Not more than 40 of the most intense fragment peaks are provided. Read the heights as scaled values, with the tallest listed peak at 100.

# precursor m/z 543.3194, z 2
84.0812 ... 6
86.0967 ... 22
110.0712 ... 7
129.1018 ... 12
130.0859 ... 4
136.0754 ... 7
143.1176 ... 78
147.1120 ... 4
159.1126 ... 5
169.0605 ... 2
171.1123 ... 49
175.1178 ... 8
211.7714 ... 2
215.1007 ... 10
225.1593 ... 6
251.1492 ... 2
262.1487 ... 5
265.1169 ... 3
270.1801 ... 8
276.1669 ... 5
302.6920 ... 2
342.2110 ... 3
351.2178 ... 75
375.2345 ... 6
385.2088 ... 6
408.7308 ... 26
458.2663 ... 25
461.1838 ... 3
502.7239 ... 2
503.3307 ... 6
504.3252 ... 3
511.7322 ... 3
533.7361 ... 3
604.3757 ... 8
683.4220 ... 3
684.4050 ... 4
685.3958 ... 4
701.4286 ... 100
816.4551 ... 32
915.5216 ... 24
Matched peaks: immonium K-NH3 84.08, immonium L/I 86.10, a2+ 143.12, b2+ 171.11, y1+ 175.12, int VD 215.10, b3+ 270.18, y2+ 276.17, y5++ 302.69, y6-H2O++ 342.21, y6++ 351.22, y3+ 375.23, b4+ 385.21, y7++ 408.73, y8++ 458.27, y4+ 503.33, y5+ 604.38, y6-H2O+ 683.42, y6-NH3+ 684.41, y6+ 701.43, y7+ 816.46, y8+ 915.52
Putative peptide: GIVDPTKVTR - 99%
Modifications: none; Precursor error: +0.2 ppm; Backbone bonds with an ion: 8 of 9; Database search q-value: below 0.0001; Precursor neutral mass: 1084.624 Da

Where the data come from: Sample source (organism): Bacillus atrophaeus ATCC 9372. Sample conditions: strain: ATCC 9372; material: spores; extract: SDS-PAGE single band, trypsin digest. Protease used: trypsin. MS instrument: Q Exactive HF.